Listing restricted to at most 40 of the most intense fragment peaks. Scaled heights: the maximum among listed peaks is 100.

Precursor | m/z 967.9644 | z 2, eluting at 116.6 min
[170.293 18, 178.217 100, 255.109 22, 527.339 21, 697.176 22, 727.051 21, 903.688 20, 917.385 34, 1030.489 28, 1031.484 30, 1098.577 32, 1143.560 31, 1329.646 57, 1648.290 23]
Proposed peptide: GQSFSVWILC[Carbamidomethyl]EAHC[Carbamidomethyl]LK [90%]
Mods: carbamidomethylation on C10 and carbamidomethylation on C14; Chemical formula: C86H131N23O24S2; Theoretical neutral mass: 1933.9179 Da; Share of listed intensity explained: 44%; Bond coverage: 4 of 15; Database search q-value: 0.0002; Order taken from the database: G1-V6, C10-K16
Fragment assignments:
255.109,b3-H2O
917.385,y7
1030.489,y8
1031.484,y8 isotope
1143.560,y9
1329.646,y10

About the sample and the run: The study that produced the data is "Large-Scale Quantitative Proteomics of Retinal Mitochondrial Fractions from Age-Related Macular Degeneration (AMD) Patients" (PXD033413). In terms of species, the sample is from Homo sapiens. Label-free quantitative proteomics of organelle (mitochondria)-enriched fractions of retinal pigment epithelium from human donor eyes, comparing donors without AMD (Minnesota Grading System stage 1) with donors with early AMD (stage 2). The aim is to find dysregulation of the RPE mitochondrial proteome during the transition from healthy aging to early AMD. The protease used was trypsin. Instrument = Orbitrap Fusion Lumos.